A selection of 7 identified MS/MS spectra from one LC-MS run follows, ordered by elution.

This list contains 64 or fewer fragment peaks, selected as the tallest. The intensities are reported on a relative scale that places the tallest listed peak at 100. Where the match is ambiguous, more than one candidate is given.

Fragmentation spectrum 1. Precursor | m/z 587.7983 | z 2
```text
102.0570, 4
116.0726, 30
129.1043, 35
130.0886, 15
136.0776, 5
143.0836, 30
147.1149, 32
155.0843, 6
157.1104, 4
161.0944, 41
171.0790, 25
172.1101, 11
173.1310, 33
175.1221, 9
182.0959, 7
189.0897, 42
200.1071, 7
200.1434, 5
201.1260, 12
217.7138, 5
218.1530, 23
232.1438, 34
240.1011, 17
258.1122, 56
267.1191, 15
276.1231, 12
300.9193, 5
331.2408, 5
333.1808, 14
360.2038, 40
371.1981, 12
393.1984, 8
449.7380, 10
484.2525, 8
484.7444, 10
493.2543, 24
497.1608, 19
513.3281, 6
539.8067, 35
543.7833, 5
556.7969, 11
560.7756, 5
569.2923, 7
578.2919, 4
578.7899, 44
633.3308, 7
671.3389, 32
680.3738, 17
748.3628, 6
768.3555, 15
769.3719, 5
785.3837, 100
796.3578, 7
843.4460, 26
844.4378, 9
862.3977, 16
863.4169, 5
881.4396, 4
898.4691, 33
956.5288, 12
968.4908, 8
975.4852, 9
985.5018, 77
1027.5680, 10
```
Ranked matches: {"QAINDNSVGEK": 0.90}
PTMs: none | Molecular formula: C47H79N15O20 | Intensity explained: 17% | Backbone bonds with an ion: 6 of 10
Ions assigned: 102.0570 E immonium, 129.1043 y1-H2O, 130.0886 y1-NH3, 147.1149 y1, 172.1101 a2, 182.0959 b2-H2O, 200.1071 b2, 333.1808 y3, 578.7899 p-H2O^2, 633.3308 y6, 748.3628 y7, 862.3977 y8, 975.4852 y9

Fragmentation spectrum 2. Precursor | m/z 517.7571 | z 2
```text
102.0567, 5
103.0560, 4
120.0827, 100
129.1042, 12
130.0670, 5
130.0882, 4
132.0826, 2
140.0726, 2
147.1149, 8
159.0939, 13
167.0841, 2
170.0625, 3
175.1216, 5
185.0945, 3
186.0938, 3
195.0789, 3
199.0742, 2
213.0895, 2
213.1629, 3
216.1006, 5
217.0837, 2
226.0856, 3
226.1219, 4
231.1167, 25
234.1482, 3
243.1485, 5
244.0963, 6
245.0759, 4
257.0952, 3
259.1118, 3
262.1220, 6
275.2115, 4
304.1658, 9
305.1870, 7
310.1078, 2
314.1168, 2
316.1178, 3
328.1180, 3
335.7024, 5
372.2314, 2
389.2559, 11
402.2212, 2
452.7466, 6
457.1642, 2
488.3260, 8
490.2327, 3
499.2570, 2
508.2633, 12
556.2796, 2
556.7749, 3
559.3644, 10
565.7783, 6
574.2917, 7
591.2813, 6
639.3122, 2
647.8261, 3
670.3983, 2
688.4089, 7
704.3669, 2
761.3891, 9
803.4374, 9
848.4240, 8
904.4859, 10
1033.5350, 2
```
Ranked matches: {"WSGLTADER": 0.90}
PTMs: none | Molecular formula: C44H67N13O16 | Intensity explained: 14% | Backbone bonds with an ion: 7 of 8
Ions assigned: 102.0567 E immonium, 159.0939 W immonium, 175.1216 y1, 304.1658 y2, 490.2327 y4, 591.2813 y5, 704.3669 y6, 761.3891 y7, 848.4240 y8

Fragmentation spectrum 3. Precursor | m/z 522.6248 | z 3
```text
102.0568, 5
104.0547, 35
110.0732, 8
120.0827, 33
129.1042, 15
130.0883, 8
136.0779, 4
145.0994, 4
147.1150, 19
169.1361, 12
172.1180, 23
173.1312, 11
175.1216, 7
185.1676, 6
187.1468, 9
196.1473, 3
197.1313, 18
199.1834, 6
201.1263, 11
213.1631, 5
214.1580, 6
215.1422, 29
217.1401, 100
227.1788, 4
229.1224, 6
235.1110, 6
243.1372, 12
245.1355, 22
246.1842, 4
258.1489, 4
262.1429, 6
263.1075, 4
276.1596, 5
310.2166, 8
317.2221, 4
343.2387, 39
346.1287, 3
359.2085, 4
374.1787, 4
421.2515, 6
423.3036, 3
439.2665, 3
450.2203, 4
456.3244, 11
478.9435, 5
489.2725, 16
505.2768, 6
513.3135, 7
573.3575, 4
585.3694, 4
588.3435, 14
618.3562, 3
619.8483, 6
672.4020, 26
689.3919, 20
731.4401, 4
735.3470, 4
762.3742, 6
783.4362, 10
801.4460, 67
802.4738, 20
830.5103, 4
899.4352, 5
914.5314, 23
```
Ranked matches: {"MPVLIIHGTQAEEK": 0.90}
PTMs: none | Molecular formula: C69H116N18O21S | Intensity explained: 17% | Backbone bonds with an ion: 6 of 13
Ions assigned: 102.0568 E immonium, 104.0547 M immonium, 110.0732 H immonium, 129.1042 y1-H2O, 130.0883 y1-NH3, 147.1150 y1, 258.1489 y2-H2O, 276.1596 y2, 450.2203 y8^2, 478.9435 y13^3, 619.8483 y11^2, 762.3742 y7, 783.4362 p^2, 899.4352 y8
Likely co-fragmented peptide: MLESELPVK, 2+, precursor 523.29. Ions: 245.1355 b2, 246.1842 y2, 343.2387 y3, 374.1787 b3, 456.3244 y4, 585.3694 y5, 672.4020 y6, 801.4460 y7, 914.5314 y8

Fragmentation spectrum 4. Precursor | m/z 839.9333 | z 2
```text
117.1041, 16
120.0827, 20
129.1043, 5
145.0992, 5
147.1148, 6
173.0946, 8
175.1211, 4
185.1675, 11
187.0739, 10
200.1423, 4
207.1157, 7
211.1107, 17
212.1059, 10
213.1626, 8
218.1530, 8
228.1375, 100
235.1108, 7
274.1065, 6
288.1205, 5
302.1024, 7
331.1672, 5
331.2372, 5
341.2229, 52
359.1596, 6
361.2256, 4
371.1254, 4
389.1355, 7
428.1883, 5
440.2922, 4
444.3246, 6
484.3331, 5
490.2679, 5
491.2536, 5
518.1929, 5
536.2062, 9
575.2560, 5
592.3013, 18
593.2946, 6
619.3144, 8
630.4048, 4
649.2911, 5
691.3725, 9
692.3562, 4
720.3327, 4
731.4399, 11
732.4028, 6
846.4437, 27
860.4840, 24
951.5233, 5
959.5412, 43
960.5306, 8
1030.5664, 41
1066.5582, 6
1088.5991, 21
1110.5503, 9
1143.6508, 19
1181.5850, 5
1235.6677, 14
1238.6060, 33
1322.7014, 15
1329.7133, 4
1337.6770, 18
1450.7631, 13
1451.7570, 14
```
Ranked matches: {"FSDGEIAINIEESVR": 0.99}
PTMs: none | Molecular formula: C72H115N19O27 | Intensity explained: 24% | Backbone bonds with an ion: 11 of 14 | From protein: Putative ribose-phosphate pyrophosphokinase (prs, A0A2X0S8N4)
Ions assigned: 120.0827 F immonium, 175.1211 y1, 207.1157 a2, 235.1108 b2, 302.1024 internal-DGE, 361.2256 y3, 389.1355 internal-SDGE, 490.2679 y4, 518.1929 b5-H2O, 536.2062 b5, 619.3144 y5, 649.2911 b6, 720.3327 b7, 732.4028 y6, 846.4437 y7, 1030.5664 y9, 1143.6508 y10, 1329.7133 y12
Likely co-fragmented peptide: VQLVGDDLFVTNTEK, 2+, precursor 839.45. Ions: 147.1148 y1, 228.1375 b2, 341.2229 b3, 440.2922 b4, 491.2536 y4, 592.3013 y5, 691.3725 y6, 951.5233 y8, 1066.5582 y9, 1181.5850 y10, 1238.6060 y11, 1337.6770 y12, 1450.7631 y13

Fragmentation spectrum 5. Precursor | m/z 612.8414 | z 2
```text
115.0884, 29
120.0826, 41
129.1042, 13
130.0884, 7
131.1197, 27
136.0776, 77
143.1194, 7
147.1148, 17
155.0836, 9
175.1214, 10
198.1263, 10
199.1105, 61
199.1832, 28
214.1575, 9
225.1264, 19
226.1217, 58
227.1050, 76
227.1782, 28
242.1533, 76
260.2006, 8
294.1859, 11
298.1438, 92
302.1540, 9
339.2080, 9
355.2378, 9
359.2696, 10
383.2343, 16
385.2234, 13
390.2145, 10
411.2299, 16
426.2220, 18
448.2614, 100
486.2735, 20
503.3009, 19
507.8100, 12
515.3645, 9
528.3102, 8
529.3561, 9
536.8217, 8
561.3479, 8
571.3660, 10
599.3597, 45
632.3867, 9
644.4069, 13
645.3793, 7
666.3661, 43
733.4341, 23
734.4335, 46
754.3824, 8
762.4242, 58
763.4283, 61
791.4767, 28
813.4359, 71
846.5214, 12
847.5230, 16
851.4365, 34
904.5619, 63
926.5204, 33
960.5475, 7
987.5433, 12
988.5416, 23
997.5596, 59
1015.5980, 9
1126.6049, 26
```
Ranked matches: {"ILFPTLDSYR": 0.90}
PTMs: none | Molecular formula: C58H89N13O16 | Intensity explained: 14% | Backbone bonds with an ion: 4 of 9 | From protein: 3'-5' exonuclease DinG (dinG, A0A1D2LZY0)
Ions assigned: 120.0826 F immonium, 136.0776 Y immonium, 175.1214 y1, 199.1832 a2, 227.1782 b2, 426.2220 y7^2, 754.3824 y6, 851.4365 y7
Likely co-fragmented peptide: RLDTIYPQITAIPGFK, 3+, precursor 611.69. Ions: 147.1148 y1, 294.1859 y2, 385.2234 b3, 448.2614 y4, 486.2735 b4, 561.3479 y5, 599.3597 b5, 632.3867 y6, 733.4341 y7, 762.4242 b6, 846.5214 y8, 987.5433 b8

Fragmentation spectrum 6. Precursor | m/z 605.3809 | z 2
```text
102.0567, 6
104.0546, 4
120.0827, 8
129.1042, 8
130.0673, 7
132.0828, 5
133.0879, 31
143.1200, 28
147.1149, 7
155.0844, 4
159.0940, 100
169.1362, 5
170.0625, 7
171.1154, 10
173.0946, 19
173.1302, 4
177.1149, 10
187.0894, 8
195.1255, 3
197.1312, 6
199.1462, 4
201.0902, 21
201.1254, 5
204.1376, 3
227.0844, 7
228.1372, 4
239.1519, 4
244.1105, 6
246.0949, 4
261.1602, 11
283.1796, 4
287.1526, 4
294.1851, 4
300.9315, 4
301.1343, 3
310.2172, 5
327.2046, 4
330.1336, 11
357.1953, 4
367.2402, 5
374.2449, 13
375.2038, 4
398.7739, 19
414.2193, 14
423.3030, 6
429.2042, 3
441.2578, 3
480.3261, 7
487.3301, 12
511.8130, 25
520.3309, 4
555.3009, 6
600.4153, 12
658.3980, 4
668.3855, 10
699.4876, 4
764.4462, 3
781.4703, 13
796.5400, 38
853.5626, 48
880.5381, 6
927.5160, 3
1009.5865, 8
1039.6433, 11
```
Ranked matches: {"GLWGPVIIIGGK": 0.99}
PTMs: none | Molecular formula: C59H96N14O13 | Intensity explained: 61% | Backbone bonds with an ion: 10 of 11 | From protein: Phospholipase A2-like central domain-containing protein (BTBSAS_310003, A0A2X0RXP2)
Ions assigned: 129.1042 y1-H2O, 143.1200 a2, 147.1149 y1, 155.0844 internal-GP, 159.0940 W immonium, 169.1362 internal-PV-CO, 171.1154 b2, 197.1312 internal-PV, 204.1376 y2, 228.1372 internal-IGG, 244.1105 internal-WG, 261.1602 y3, 310.2172 internal-PVI, 357.1953 b3, 367.2402 internal-GPVI, 374.2449 y4, 398.7739 y8^2, 414.2193 b4, 423.3030 internal-PVII, 487.3301 y5, 511.8130 y10-NH3^2, 520.3309 y10^2, 600.4153 y6, 699.4876 y7, 796.5400 y8, 853.5626 y9, 1039.6433 y10
Likely co-fragmented peptide: AEEVILNFFK, 2+, precursor 605.34. Ions: 201.0902 b2, 294.1851 y2, 330.1336 b3, 429.2042 b4, 441.2578 y3, 555.3009 y4, 668.3855 y5, 781.4703 y6, 880.5381 y7, 1009.5865 y8

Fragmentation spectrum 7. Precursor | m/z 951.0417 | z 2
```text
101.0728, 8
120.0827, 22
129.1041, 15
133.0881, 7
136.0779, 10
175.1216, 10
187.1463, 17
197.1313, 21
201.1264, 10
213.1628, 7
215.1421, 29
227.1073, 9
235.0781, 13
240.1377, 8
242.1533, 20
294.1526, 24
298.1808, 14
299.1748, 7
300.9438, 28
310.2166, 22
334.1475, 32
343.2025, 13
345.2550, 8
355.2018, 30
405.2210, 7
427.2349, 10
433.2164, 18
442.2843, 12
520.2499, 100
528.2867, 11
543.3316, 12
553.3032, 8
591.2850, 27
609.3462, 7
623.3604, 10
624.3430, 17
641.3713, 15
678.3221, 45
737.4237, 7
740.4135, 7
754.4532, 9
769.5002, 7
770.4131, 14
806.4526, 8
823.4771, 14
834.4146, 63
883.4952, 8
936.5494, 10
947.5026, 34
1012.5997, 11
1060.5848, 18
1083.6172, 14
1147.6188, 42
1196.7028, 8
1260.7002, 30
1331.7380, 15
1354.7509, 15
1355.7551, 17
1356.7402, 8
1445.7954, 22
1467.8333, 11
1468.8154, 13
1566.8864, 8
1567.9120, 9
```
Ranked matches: {"ITLQNALSLIGVSAPEKM[+15.9949]": 0.99}
PTMs: oxidation on M18 | Molecular formula: C83H145N21O27S | Intensity explained: 67% | Backbone bonds with an ion: 12 of 17 | From protein: Arginine--tRNA ligase (argS, A0A2X0RJB0)
Ions assigned: 101.0728 Q immonium, 187.1463 a2, 197.1313 b2-H2O, 201.1264 internal-LS, 215.1421 b2, 227.1073 internal-PE, 242.1533 internal-LQ, 294.1526 y2, 299.1748 internal-NAL, 310.2166 b3-H2O, 343.2025 internal-TLQ, 355.2018 internal-PEK, 427.2349 internal-LQNA, 520.2499 y4, 553.3032 b5-NH3, 591.2850 y5, 623.3604 b6-H2O, 624.3430 b6-NH3, 641.3713 b6, 678.3221 y6, 737.4237 b7-NH3, 754.4532 b7, 770.4131 y8-CH4SO, 823.4771 b8-H2O, 834.4146 y8, 883.4952 y9-CH4SO, 947.5026 y9, 1060.5848 y10, 1083.6172 y11-CH4SO, 1147.6188 y11, 1196.7028 y12-CH4SO, 1260.7002 y12, 1331.7380 y13, 1445.7954 y14

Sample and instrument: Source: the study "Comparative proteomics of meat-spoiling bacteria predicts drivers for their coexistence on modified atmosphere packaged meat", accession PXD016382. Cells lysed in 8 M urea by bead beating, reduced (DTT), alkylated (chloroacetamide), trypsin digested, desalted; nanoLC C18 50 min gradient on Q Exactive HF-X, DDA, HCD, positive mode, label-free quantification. Conditions of this sample: material: bacterial cells; medium: meat simulation medium; time: exponential growth phase. Digestion was done with trypsin. Instrument: Q Exactive HF-X; fragmentation: HCD.